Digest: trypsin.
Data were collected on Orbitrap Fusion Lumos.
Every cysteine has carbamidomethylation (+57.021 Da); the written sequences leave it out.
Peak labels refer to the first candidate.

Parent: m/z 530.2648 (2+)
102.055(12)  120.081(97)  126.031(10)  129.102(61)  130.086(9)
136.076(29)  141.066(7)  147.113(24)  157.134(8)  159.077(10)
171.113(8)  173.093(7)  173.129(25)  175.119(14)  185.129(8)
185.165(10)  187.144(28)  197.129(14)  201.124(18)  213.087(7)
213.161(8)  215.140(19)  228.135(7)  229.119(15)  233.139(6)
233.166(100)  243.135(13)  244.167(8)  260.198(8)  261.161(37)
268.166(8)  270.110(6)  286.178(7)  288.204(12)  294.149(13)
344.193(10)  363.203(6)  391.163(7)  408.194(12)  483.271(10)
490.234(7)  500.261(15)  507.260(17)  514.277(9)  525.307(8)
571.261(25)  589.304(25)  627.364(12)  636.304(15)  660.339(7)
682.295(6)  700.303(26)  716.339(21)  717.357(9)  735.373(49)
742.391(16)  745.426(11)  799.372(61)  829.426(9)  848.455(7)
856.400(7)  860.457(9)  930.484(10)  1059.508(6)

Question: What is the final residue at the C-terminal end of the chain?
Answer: That is lysine (K).

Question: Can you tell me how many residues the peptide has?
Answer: 8 residues long.

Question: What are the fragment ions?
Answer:
- 147.113: y1 +K
- 294.149: y2 +M[+15.9949]
- 408.194: y3 +N
- 571.261: y4 +Y
- 700.303: y5 +E
- 799.372: y6 +V
- 261.161: b2 +FL
- 129.102: y1-H2O
- 130.086: y1-NH3
- 344.193: y3-CH4SO
- 391.163: y3-NH3
- 507.260: y4-CH4SO
- 636.304: y5-CH4SO
- 682.295: y5-H2O
- 735.373: y6-CH4SO
- 848.455: y7-CH4SO
- 233.166: a2
- 185.165: internal LV-CO
- 201.124: internal VE-CO
- 213.161: internal LV
- 229.119: internal VE
- 102.055: immonium E
- 120.081: immonium F
- 136.076: immonium Y

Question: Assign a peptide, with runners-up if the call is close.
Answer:
  FLVEYNM[+15.9949]K, high, 99%

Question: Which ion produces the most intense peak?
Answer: It is a2 at m/z 233.166: the first 2 residues (FL), charge 1+, minus CO.

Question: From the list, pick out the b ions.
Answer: b2.